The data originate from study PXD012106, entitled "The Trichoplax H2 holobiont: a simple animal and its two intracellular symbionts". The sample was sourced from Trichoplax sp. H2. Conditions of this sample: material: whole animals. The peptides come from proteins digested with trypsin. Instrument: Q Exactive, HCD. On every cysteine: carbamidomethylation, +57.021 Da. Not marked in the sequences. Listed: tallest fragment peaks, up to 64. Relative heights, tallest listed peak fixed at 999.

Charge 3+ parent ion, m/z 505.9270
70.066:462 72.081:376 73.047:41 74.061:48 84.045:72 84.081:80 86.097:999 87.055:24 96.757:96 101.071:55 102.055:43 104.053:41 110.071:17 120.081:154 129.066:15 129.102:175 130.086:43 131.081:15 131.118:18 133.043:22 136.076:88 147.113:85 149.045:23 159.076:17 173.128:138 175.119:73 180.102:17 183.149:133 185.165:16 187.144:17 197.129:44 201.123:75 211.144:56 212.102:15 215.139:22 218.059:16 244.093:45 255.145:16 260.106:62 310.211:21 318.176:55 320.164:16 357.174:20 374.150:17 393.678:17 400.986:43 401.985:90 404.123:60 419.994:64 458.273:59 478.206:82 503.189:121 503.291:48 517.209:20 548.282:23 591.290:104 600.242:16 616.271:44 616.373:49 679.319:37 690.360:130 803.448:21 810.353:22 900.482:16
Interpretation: VCNEIPIVLCGNK [99%]
Formula: C64H110N18O20S2; Calculated monoisotopic mass: 1514.7585 Da; Mass error: +0.4 ppm; Bonds covered: 11 of 12; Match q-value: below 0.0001; Precursor neutral mass: 1514.759 Da; Order taken from the database: V1-C2
Annotation: 86.097: imm L/I; 70.066: imm P; 72.081: imm V; 129.102: y1-H2O; 183.149: IP-CO internal; 690.360: y6; 503.189: b4; 591.290: y5; 147.113: y1; 478.206: y4; 84.081: imm K-NH3; 84.045: imm E-H2O; 260.106: b2; 404.123: CNE internal; 211.144: IP internal; 318.176: y3; 74.061: y1++; 244.093: NE internal; 616.271: b5; 130.086: y1-NH3; 102.055: imm E; 87.055: imm N; 133.043: imm C(cam); 310.211: PIV internal; 803.448: y7; 517.209: CNEI internal; 357.174: NEI internal; 374.150: b3; 218.059: CG internal; 131.081: y2++